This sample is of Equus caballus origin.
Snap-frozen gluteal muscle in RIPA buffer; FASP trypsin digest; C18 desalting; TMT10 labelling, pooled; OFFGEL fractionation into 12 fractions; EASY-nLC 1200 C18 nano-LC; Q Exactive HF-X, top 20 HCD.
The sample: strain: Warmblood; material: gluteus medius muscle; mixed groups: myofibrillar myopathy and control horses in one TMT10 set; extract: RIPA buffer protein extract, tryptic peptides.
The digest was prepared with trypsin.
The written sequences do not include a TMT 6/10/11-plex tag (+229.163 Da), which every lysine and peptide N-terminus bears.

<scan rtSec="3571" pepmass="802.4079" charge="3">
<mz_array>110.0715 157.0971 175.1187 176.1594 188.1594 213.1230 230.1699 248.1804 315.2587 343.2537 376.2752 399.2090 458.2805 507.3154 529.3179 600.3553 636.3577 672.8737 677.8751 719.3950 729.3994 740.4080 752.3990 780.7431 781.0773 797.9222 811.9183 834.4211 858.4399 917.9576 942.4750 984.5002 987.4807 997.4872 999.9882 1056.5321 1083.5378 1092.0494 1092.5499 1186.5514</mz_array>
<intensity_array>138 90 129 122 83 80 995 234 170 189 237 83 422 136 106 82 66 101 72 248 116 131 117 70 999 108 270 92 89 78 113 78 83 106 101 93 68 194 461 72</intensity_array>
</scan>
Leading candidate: IDAAEEEKYDM(+15.99)EMK, 0.99
Theoretical neutral mass: 2404.2111 Da
Mass error: -3.8 ppm
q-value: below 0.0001
Neutral mass: 2404.202 Da
Residues whose order the peaks leave open: Y9-D10
Labelled peaks: cleaved tag 230.17 | a1 315.26 | b1 343.25 | y1 376.28 | b2 458.28 | y2 507.32 | b3 529.32 | b4 600.36 | y3 636.36 | b8^2 672.87 | y4-CH4SO 719.40 | b5 729.40 | precursor-CH4SO^3 781.08 | b10^2 811.92 | y5-CH4SO 834.42 | b6 858.44 | b7 987.48 | y6-CH4SO 997.49